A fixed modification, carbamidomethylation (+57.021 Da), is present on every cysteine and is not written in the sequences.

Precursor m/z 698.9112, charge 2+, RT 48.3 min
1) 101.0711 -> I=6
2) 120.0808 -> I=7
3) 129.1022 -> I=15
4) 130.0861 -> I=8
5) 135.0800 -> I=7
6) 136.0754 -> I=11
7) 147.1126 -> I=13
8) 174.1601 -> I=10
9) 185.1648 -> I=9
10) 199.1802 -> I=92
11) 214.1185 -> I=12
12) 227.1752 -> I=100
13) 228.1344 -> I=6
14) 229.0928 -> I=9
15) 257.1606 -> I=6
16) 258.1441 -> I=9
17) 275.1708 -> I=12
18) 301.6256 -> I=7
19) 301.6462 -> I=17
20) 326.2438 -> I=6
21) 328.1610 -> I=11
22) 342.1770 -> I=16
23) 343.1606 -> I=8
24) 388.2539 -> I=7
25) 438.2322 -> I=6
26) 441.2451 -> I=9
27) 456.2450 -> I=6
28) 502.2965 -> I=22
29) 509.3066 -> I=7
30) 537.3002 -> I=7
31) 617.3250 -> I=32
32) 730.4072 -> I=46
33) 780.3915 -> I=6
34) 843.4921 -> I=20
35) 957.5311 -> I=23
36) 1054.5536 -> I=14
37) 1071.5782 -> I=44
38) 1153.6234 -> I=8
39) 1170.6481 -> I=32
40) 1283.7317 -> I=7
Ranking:
1. ILVNNLLDNLQK (confidence 99%)
Monoisotopic mass: 1395.8086 Da
Explained intensity: 87%
Backbone bonds with an ion: 11 of 11
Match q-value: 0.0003
Annotation: 147.1126 y1 | 275.1708 y2 | 388.2539 y3 | 502.2965 y4 | 617.3250 y5 | 730.4072 y6 | 843.4921 y7 | 957.5311 y8 | 1071.5782 y9 | 1170.6481 y10 | 1283.7317 y11 | 227.1752 b2 | 326.2438 b3 | 129.1022 y1-H2O | 130.0861 y1-NH3 | 257.1606 y2-H2O | 258.1441 y2-NH3 | 1054.5536 y9-NH3 | 1153.6234 y10-NH3 | 537.3002 b5-NH3 | 199.1802 a2 | 214.1185 internal-VN | 228.1344 internal-NL | 229.0928 internal-NN | 328.1610 internal-VNN | 342.1770 internal-NNL | 343.1606 internal-LDN | 441.2451 internal-LVNN | 456.2450 internal-NLLD | 101.0711 imm(Q)

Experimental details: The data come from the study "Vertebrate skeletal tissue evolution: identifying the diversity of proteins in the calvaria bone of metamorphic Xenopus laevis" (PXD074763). Species sampled: Xenopus laevis. Conditions of this sample: material: calvaria bone (frontoparietal); time: stage NF60 (metamorphic tadpole). Protein digestion was performed with trypsin. These are HCD spectra acquired on Q Exactive HF-X.